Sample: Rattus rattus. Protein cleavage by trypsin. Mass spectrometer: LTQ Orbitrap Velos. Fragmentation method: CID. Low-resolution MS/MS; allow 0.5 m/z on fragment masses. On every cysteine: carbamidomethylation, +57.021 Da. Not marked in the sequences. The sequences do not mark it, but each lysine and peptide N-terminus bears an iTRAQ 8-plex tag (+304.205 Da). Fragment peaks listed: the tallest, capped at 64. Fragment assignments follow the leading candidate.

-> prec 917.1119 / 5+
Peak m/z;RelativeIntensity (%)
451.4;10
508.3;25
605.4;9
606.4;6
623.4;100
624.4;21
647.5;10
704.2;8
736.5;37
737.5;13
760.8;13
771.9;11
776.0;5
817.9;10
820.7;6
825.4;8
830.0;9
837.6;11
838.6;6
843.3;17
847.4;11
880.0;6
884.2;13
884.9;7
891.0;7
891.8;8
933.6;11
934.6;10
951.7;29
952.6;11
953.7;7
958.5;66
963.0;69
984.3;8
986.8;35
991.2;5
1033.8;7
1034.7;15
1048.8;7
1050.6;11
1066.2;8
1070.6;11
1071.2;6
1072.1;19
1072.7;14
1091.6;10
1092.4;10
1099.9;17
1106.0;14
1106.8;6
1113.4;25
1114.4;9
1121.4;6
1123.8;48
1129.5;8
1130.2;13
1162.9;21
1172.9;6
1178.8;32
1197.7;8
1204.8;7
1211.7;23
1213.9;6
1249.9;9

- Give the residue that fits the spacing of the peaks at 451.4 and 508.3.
  The step is 56.9; glycine (G) has residue mass 57.0 and matches it.

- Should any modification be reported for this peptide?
  Nope.

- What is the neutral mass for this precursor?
  Result 4580.523 Da; calc: (m/z − 1.00728) × 5.

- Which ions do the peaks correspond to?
  y1: 451.4
y2: 508.3
y14++: 1072.7
b5: 1178.8
b6++: 647.5
b7++: 704.2
b8++: 760.8
b10++: 891.0
b12++: 984.3
b13++: 1048.8
b14++: 1113.4
b15++: 1162.9
y3-NH3: 605.4
y6-NH3: 933.6

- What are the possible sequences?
  EKVNVDIINFGEEEVNTEKLTAFVNTLNGK, 0.99